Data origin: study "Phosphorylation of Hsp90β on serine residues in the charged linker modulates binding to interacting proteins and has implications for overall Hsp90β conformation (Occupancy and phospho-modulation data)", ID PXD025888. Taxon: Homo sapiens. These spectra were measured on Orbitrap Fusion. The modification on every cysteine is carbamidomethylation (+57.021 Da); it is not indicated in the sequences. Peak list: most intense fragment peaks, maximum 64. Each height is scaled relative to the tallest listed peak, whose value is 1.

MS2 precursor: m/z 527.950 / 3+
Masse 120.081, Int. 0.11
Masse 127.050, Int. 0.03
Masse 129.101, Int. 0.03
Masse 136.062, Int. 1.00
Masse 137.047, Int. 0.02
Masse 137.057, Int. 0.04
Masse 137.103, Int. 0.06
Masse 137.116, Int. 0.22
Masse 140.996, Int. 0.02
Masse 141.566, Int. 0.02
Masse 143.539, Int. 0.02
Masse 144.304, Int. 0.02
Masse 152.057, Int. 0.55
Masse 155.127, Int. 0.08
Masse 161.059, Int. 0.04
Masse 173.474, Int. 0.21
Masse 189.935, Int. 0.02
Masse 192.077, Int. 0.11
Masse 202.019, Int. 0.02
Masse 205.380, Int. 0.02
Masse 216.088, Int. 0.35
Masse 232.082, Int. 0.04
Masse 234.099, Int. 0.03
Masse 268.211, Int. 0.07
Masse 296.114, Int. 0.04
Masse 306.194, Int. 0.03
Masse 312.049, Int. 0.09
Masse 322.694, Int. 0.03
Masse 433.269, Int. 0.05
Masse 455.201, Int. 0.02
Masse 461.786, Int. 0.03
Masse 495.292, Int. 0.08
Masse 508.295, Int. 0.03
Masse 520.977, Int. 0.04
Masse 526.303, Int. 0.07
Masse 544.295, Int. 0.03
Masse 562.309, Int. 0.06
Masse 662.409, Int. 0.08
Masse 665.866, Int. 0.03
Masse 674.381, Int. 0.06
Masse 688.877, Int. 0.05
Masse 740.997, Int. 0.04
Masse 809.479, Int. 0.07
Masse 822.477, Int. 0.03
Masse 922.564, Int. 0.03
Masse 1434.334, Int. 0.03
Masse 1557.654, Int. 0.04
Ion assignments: 120.081 is Imm-F, 137.116 is y1-H2O, 155.127 is y1, 268.211 is y2, 433.269 is b4-H3PO4, 461.786 is y7++, 495.292 is prec-H3PO4+++, 508.295 is y4-H2O, 526.303 is y4, 562.309 is b5-H3PO4, 662.409 is y5, 674.381 is y11-H3PO4++, 809.479 is y6, 922.564 is y7
Proposed peptide: K[Label:13C(6)15N(2)]S[Phospho]NLELFK[Label:13C(6)15N(2)]EELK[Label:13C(6)15N(2)]
Confidence: 99%
PTMs: a heavy SILAC label on K1, phosphorylation on S2, a heavy SILAC label on K8 and a heavy SILAC label on K12 | Monoisotopic mass: 1580.8277 Da | Bond coverage: 6 of 11 | Species: Homo sapiens | Order taken from the database: K1-E5